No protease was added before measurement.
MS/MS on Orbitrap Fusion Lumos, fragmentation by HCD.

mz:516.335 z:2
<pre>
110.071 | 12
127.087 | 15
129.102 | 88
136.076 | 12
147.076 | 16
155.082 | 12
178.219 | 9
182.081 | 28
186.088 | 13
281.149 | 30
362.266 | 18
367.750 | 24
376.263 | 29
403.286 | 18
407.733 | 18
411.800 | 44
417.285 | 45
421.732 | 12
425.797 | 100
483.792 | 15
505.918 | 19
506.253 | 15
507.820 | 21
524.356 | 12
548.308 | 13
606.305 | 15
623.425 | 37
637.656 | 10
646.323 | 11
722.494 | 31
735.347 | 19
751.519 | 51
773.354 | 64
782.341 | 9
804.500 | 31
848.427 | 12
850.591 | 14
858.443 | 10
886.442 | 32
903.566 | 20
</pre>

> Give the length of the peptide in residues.
It contains 9 residues.

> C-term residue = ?
It is tyrosine (Y).

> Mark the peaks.
136.08	Y immonium
182.08	y1
281.15	y2
367.75	b7-NH3++
376.26	b7++
417.29	b8-NH3++
425.80	b8++
507.82	prec-NH3++
548.31	y5
751.52	b7
804.50	y7
850.59	b8
903.57	y8

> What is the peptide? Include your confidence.
KVKKPAVVY - secure

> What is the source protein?
Proteinase-activated receptor 1 (F2R, P25116), residues 132 to 140.

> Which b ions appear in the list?
b7 and b8.

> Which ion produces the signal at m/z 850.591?
It is b8 at m/z 850.591: the first 8 residues (KVKKPAVV), charge 1+.